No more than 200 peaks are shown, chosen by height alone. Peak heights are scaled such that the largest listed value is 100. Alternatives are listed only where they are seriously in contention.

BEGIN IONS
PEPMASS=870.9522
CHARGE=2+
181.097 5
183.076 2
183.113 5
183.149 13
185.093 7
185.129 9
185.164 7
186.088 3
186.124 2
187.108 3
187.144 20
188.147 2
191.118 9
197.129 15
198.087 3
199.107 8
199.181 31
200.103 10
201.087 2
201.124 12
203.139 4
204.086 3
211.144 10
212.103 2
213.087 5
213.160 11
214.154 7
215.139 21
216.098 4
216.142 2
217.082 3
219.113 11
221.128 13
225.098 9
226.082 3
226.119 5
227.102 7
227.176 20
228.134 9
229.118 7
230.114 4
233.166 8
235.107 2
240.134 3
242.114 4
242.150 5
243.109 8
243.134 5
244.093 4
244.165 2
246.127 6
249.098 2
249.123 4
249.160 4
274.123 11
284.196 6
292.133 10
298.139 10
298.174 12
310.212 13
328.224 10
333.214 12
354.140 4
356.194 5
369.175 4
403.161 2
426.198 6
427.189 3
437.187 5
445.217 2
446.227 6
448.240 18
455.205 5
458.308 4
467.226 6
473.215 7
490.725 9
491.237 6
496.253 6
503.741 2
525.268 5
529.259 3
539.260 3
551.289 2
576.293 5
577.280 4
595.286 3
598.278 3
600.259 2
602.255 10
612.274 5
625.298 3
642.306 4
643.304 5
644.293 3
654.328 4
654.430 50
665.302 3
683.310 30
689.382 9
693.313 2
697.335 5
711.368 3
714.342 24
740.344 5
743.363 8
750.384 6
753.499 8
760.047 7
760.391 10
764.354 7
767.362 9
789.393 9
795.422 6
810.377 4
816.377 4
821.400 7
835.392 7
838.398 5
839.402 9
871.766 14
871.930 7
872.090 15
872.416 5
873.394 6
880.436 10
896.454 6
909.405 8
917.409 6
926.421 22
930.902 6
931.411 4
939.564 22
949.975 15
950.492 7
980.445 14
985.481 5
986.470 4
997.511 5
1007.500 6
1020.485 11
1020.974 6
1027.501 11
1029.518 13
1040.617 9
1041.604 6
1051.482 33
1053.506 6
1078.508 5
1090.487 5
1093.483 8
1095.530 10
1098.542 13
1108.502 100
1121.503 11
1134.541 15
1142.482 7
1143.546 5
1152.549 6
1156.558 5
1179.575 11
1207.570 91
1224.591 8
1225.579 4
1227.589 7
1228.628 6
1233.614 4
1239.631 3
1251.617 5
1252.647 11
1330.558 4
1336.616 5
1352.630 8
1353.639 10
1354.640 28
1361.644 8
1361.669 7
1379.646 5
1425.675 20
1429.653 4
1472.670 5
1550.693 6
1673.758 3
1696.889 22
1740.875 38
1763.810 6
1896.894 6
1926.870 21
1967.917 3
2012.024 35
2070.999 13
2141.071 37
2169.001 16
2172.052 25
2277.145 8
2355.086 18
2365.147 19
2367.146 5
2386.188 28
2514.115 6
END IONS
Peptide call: HSGTSAAAPEAAGVFALAL
Probability: 0.99
Mods: none; Precursor mass error: +3.2 ppm; Intensity explained: 23%; Protein match: Neuroendocrine convertase 2 (Pcsk2, P21661); Precursor neutral mass: 1739.890 Da; Order not fixed by the main ion series: H1-S2, G3-A7, P9-E10, A18-L19
Fragment annotation: 185.129 (y2-H2O) | 200.103 (int AAG) | 203.139 (y2) | 212.103 (int SAA-H2O) | 225.098 (b2) | 228.134 (int AGV) | 230.114 (int SAA) | 240.134 (int AAP) | 298.139 (int APE) | 369.175 (int AAPE) | 426.198 (int PEAAG) | 455.205 (b10++) | 490.725 (b11++) | 525.268 (int PEAAGV) | 595.286 (b14-H2O++) | 612.274 (b7) | 665.302 (b8-H2O) | 683.310 (b8) | 909.405 (b10) | 980.445 (b11) | 1051.482 (b12) | 1090.487 (b13-H2O) | 1108.502 (b13) | 1179.575 (a14) | 1207.570 (b14) | 1336.616 (b15-H2O) | 1354.640 (b15) | 1425.675 (b16)

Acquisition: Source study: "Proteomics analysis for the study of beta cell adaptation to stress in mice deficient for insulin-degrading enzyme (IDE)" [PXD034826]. Taxonomy: Mus musculus. Recorded for this sample: strain: NOD; material: pancreatic islets. The digest was prepared with trypsin. Note that the instrument was timsTOF. These are deconvoluted peaks, so an ion of higher charge, the precursor included, can appear at its 1+ m/z.